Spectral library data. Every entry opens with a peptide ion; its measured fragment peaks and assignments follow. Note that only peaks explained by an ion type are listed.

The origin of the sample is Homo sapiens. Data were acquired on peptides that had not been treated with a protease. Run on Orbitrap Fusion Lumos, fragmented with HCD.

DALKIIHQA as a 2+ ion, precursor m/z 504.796
110.07(28) = imm H
159.08(33) = a2+
187.07(39) = b2+
200.10(50) = y2-H2O+
201.09(43) = y2-NH3+
218.11(38) = y2+
242.19(15) = internal-LK
251.15(11) = internal-IH
266.12(29) = internal-HQ
300.16(14) = b3+
346.71(9) = y6-NH3++
355.17(51) = y3+
355.22(14) = y6++
364.23(14) = internal-IIH
379.21(27) = internal-IHQ
396.24(31) = b7++
411.76(23) = y7++
428.25(10) = b4+
447.28(19) = y8++
460.27(47) = b8++
468.26(22) = y4+
492.29(37) = internal-IIHQ
492.33(16) = internal-KIIH
496.28(56) = parent-NH3++
523.32(14) = b5-H2O+
541.33(33) = b5+
564.31(16) = y5-NH3+
581.34(51) = y5+
654.42(35) = b6+
692.41(18) = y6-NH3+
709.44(73) = y6+
763.48(29) = a7+
791.48(100) = b7+
822.52(18) = y7+
Confidence in the match: 99%

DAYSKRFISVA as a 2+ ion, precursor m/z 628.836
120.08(71) = imm F
136.08(100) = imm Y
159.08(45) = a2+
159.11(25) = internal-SV-CO
187.07(46) = b2+
187.11(42) = internal-SV
189.12(20) = y2+
201.12(12) = internal-IS
207.11(16) = internal-AY-CO
235.11(13) = internal-AY
350.13(14) = b3+
504.29(12) = internal-RFIS
535.80(44) = y9++
584.31(14) = b10++
619.83(31) = parent-H2O++
692.41(16) = y6+
820.50(16) = y7+
868.43(18) = b7+
907.54(66) = y8+
953.52(13) = a8+
981.52(37) = b8+
1050.54(20) = b9-H2O+
1070.60(32) = y9+
Confidence in the match: 99%

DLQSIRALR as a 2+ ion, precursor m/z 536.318
175.12(36) = y1+
201.12(37) = a2+
229.12(11) = b2+
357.18(4) = b3+
359.24(6) = y3+
422.26(5) = y7++
478.80(100) = y8++
498.31(6) = y4-NH3+
527.31(16) = parent-H2O++
527.81(17) = parent-NH3++
611.40(7) = y5-NH3+
698.43(26) = y6-NH3+
826.49(20) = y7-NH3+
897.52(22) = b8+
Confidence in the match: 99%

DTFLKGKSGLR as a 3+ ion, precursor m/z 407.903
120.08(37) = imm F
175.12(19) = y1+
186.12(4) = internal-KG
189.09(46) = a2+
199.07(5) = b2-H2O+
217.08(13) = b2+
221.13(13) = internal-TF-CO
233.16(22) = internal-FL-CO
242.19(9) = internal-LK
249.12(6) = internal-TF
261.16(5) = internal-FL
309.19(6) = y6++
314.22(6) = internal-KGK
335.88(6) = y9+++
345.22(15) = y3+
346.14(7) = b3-H2O+
364.72(12) = y7-NH3++
369.56(6) = y10+++
373.24(59) = y7++
401.90(4) = parent-H2O+++
414.25(4) = y4-H2O+
427.30(5) = internal-LKGK
429.78(44) = y8++
432.26(44) = y4+
503.31(57) = y9++
553.84(5) = y10++
560.35(11) = y5+
600.35(5) = y6-NH3+
617.37(100) = y6+
728.44(4) = y7-NH3+
745.47(46) = y7+
858.55(5) = y8+
Confidence in the match: 99%